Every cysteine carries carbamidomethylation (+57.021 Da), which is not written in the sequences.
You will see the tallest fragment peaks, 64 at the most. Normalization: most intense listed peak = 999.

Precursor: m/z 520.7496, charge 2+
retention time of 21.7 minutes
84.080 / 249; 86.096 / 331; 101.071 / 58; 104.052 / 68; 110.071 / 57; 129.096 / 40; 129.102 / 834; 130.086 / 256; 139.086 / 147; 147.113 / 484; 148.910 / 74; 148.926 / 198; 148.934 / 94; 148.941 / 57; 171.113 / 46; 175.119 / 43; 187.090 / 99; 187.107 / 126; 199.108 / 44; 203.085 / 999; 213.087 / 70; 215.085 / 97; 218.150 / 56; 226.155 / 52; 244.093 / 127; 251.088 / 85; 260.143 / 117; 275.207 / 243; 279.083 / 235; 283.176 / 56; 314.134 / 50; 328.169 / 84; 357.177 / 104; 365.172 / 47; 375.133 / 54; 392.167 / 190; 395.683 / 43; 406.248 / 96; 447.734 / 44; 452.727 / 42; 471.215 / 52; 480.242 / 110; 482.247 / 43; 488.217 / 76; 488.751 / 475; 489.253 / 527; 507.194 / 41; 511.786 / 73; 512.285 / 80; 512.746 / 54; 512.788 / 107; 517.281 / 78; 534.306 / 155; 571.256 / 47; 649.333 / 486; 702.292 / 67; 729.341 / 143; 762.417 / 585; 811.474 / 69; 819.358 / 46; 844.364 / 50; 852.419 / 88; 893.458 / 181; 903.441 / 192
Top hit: M(ox)MIDQMKK, 98%
Modifications: oxidation on M1 | Elemental formula: C42H77N11O13S3 | Calculated mass: 1039.4864 Da | Bonds covered: 7 of 7 | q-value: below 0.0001 | Residues whose order the peaks leave open: none
Labelled peaks:
84.080	imm(K-17)
86.096	imm(L/I)
101.071	imm(Q)
104.052	imm(M)
129.102	y_1-18
130.086	y_1-17
147.113	y_1
215.085	b_2-64
251.088	a_2
275.207	y_2
279.083	b_2
328.169	b_3-64
357.177	internal-IDQ
375.133	internal-DQM
392.167	b_3
406.248	y_3
488.217	internal-MIDQ
488.751	prec-64^2
489.253	prec-64^2 13C
507.194	b_4
517.281	y_4-17
534.306	y_4
571.256	b_5-64
649.333	y_5
702.292	b_6-64
762.417	y_6
893.458	y_7

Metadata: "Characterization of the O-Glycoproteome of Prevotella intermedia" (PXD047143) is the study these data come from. The material is from Prevotella intermedia ATCC 25611 = DSM 20706. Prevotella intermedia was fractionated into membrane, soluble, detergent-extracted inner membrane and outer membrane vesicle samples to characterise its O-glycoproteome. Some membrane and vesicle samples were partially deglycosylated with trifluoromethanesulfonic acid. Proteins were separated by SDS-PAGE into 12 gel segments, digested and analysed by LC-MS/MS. The sample: strain: ATCC 25611. The protease here was trypsin. The instrument used was Orbitrap Fusion Lumos.